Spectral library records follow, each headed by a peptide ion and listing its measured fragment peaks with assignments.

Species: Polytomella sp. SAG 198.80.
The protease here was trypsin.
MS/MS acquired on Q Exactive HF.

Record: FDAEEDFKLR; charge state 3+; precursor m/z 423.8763
- 102.055 (0.02) <immonium E>
- 103.054 (0.01)
- 110.072 (0.01)
- 120.081 (0.35) <immonium F>
- 129.103 (0.08)
- 130.087 (0.01)
- 136.076 (0.04)
- 147.113 (0.04)
- 159.077 (0.07) <int(DA-CO)>
- 169.134 (0.03)
- 173.092 (0.05)
- 173.129 (0.01)
- 175.119 (0.08) <y1>
- 187.072 (0.06) <int(DA)>
- 191.118 (0.01)
- 197.130 (0.03)
- 207.112 (0.02)
- 217.098 (0.05)
- 219.150 (0.02)
- 221.129 (0.06)
- 223.107 (0.08)
- 235.108 (0.06) <a2>
- 241.083 (0.02)
- 241.646 (0.02)
- 249.161 (0.02)
- 260.197 (0.02)
- 263.104 (0.03) <b2>
- 268.167 (0.02)
- 276.172 (0.01) <int(FK)>
- 282.187 (0.07) <y4^2>
- 288.203 (0.12) <y2>
- 291.165 (0.03)
- 299.700 (0.02)
- 303.213 (0.02)
- 303.905 (0.01)
- 316.115 (0.03) <int(DAE)>
- 339.700 (0.02) <y5^2>
- 345.225 (0.02)
- 356.109 (0.03)
- 381.251 (0.04)
- 395.217 (0.09) <y6-H2O^2>
- 396.250 (0.04)
- 399.274 (0.01) <y3-NH3>
- 402.271 (0.03)
- 416.300 (0.17) <y3>
- 444.776 (0.04)
- 450.731 (0.02)
- 459.738 (0.13) <y7-H2O^2>
- 468.743 (0.07) <y7^2>
- 482.286 (0.11)
- 504.267 (0.07) <y8^2>
- 546.342 (0.04) <y4-NH3>
- 563.368 (0.55) <y4>
- 595.370 (0.11)
- 598.395 (0.10)
- 618.320 (0.05)
- 622.322 (0.08)
- 678.395 (0.61) <y5>
- 694.433 (0.08)
- 789.422 (0.16) <y6-H2O>
- 791.493 (0.32)
- 807.437 (1.00) <y6>
- 918.463 (0.18) <y7-H2O>
- 936.480 (0.61) <y7>
Conf.: 99%

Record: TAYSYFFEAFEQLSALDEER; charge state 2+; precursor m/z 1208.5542
- 120.081 (0.01) <immonium F>
- 136.076 (0.03) <immonium Y>
- 173.092 (0.01) <b2>
- 175.119 (0.02) <y1>
- 211.351 (0.01)
- 244.167 (0.01)
- 251.103 (0.02) <int(YS)>
- 302.416 (0.01)
- 304.161 (0.04) <y2>
- 305.250 (0.02)
- 312.255 (0.02)
- 369.212 (0.02)
- 387.167 (0.04)
- 405.176 (0.06) <b4-H2O>
- 433.203 (0.07) <y3>
- 433.769 (0.03)
- 458.199 (0.03)
- 534.232 (0.04)
- 548.230 (0.09) <y4>
- 661.307 (0.08) <y5>
- 732.350 (0.06) <y6>
- 819.374 (0.26) <y7>
- 932.467 (0.24) <y8>
- 1043.502 (0.12) <y9-NH3>
- 1060.517 (0.22) <y9>
- 1189.558 (0.51) <y10>
- 1336.624 (0.84) <y11>
- 1407.663 (1.00) <y12>
- 1536.702 (0.47) <y13>
- 1683.785 (0.95) <y14>
Conf.: 99%